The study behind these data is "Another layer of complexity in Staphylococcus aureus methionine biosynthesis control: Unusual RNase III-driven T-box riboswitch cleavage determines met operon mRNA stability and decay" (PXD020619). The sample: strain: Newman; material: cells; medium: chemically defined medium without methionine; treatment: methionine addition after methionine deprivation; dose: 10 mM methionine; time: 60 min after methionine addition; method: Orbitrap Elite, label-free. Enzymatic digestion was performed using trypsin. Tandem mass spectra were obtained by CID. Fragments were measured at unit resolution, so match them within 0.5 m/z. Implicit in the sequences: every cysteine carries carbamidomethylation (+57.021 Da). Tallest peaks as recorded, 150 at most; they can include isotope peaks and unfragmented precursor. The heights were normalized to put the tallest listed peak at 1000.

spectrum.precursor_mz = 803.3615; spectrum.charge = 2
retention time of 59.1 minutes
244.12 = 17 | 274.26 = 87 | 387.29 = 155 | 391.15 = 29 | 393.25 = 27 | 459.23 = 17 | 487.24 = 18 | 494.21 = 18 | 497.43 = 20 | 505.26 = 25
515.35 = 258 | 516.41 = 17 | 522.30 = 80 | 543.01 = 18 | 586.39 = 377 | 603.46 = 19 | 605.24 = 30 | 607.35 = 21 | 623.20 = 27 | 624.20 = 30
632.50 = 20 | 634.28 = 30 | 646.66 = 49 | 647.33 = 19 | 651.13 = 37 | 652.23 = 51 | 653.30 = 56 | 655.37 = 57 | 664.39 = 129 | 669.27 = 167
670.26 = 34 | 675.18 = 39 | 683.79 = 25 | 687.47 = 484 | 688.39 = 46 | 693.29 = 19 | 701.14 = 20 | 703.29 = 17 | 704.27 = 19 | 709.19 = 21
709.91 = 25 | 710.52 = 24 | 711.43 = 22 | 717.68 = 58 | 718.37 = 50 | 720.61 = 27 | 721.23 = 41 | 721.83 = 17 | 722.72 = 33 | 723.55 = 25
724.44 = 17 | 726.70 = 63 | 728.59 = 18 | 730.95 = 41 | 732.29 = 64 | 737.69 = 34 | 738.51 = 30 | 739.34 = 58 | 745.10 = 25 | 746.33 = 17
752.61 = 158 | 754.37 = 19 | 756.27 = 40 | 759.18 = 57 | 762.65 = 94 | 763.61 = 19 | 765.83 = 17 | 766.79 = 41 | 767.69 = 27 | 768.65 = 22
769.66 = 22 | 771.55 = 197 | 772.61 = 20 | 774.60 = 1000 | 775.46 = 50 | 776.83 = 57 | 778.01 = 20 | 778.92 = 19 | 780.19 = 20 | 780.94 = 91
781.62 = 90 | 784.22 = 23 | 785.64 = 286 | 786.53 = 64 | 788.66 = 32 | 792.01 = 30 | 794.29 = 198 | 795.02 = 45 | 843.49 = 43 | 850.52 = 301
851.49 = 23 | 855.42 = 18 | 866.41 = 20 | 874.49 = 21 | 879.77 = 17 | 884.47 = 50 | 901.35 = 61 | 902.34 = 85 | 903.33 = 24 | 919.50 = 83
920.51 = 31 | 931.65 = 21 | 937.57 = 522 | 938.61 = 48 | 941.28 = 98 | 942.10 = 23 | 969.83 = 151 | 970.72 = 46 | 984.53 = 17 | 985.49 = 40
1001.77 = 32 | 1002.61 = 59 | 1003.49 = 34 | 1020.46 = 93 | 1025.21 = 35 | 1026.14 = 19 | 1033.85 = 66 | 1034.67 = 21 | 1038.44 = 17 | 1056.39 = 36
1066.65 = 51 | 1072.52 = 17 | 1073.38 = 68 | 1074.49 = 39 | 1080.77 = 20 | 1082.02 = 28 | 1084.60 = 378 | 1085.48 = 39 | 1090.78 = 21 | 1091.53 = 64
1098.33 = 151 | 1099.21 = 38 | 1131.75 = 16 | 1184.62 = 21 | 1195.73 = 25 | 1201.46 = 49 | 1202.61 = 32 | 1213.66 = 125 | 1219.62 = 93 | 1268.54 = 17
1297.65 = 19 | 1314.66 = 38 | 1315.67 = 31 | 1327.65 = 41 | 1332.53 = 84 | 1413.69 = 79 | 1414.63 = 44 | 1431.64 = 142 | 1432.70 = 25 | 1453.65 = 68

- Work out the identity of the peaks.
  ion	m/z
y8	937.57
y6	687.47
y9	1084.60
y5	586.39
y7	850.52
y4	515.35
precursor-H2O^2+	794.29
b5	669.27
y3	387.29
b12	1431.64
y11^2+	664.39
y10	1213.66
b10	1219.62
b8	1020.46
y2	274.26
b7-NH3	902.34
b11	1332.53
b7 or y8-H2O	919.50
b4	522.30
b12-H2O	1413.69
b9-H2O	1073.38
b9	1091.53
b7-H2O	901.35
b6-NH3	739.34
y9-H2O	1066.65
b5-NH3	652.23
b10-H2O	1201.46
y8 M+1	938.61
y6 M+1	688.39
y11	1327.65
b6	756.27
y9 M+1	1085.48
b11-H2O	1314.66
b5 M+1	670.26
b10-H2O M+1	1202.61
b11-H2O M+1	1315.67
b3	393.25
b12 M+1	1432.70
b4-NH3	505.26
b7-NH3 M+1	903.33
y7 M+1	851.49
y4 M+1	516.41

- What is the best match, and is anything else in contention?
  - YDNEM[Oxidation]SYTAQLVR | 0.99

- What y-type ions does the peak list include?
  y2, y3, y4, y5, y6, y7, y8, y9, y10 and y11.

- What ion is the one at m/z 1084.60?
  m/z 1084.60: y9, the last 9 residues (MSYTAQLVR), charge 1+.

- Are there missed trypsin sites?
  No, none.

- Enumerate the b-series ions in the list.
  b3, b4, b5, b6, b8, b9, b10, b11 and b12.